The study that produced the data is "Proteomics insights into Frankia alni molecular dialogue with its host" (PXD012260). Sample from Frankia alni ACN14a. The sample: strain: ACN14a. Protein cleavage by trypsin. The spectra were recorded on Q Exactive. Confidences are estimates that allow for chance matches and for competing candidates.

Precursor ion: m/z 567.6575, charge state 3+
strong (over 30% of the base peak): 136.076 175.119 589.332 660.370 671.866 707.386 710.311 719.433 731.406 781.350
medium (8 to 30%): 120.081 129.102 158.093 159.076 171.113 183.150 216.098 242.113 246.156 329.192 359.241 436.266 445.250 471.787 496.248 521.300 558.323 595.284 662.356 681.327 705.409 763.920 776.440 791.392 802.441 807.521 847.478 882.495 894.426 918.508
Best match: LRRPAAAYAAATEALR, 0.90
Modifications: none
Formula: C74H125N25O21
Calculated monoisotopic mass: 1699.9482 Da
Share of listed intensity explained: 47%
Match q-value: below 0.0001
Protein match: HTH cro/C1-type domain-containing protein (FRAAL2150, Q0RNT7)
Protein positions: 414-429
Species: Frankia alni
Order taken from the database: L1-Y8, T12-E13
Explained peaks: [(175.119, "y1"), (671.866, "b13++"), (136.076, "imm(Y)"), (731.406, "y7"), (660.370, "y6"), (707.386, "b14++"), (719.433, "b7-NH3"), (589.332, "y5"), (802.441, "y8"), (359.241, "y3"), (158.093, "y1-NH3"), (763.920, "b15++"), (521.300, "b10++"), (882.495, "b8-NH3")]
Apparently also in the isolation window: GTQAAFIAQAR (2+), giving b2 159.076, y2 246.156, y4 445.250, y6 705.409, y7 776.440, y8 847.478